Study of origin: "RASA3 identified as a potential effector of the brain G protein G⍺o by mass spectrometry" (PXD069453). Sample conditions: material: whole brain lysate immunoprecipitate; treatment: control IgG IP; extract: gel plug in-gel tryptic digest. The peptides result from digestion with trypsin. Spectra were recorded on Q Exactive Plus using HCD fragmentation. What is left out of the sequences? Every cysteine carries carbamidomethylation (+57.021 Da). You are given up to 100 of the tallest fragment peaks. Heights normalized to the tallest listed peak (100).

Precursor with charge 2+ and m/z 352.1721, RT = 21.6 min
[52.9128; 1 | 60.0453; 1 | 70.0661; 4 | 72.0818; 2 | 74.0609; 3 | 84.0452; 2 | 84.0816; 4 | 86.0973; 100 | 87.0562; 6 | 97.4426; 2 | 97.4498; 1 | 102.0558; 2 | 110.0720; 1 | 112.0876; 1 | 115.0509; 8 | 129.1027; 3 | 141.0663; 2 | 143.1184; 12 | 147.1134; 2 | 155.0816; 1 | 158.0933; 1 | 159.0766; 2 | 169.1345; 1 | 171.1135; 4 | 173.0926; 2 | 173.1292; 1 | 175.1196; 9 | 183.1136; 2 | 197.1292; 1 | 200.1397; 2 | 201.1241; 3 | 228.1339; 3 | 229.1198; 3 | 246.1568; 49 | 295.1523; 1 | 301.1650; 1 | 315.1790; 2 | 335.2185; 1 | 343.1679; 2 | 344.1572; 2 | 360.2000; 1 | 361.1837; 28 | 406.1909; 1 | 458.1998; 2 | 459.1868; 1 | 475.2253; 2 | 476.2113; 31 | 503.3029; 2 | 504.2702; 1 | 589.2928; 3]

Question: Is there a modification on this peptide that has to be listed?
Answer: Yes - deamidation on N5.

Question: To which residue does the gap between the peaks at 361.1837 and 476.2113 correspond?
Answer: The residue matching the gap of 115.0276 is aspartate (D), residue mass 115.0269.

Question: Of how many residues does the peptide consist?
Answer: 7 residues long.

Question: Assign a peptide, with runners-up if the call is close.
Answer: {"GGLDN[+0.9840]AR": 0.98}

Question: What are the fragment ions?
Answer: y1 +R = 175.1196 | y2 +A = 246.1568 | y3 +N[+0.9840] = 361.1837 | y4 +D = 476.2113 | y5 +L = 589.2928 | y5++ = 295.1523 | b2 +GG = 115.0509 | b3 +L = 228.1339 | b4 +D = 343.1679 | y1-NH3 = 158.0933 | y3-NH3 = 344.1572 | y4-H2O = 458.1998 | y4-NH3 = 459.1868 | a2 = 87.0562 | a3 = 200.1397 | internal GL-CO = 143.1184 | internal GL = 171.1135 | internal LD-CO = 201.1241 | internal LD = 229.1198 | immonium L/I = 86.0973 | immonium R-NH3 = 112.0876

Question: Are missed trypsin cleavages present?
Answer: Zero.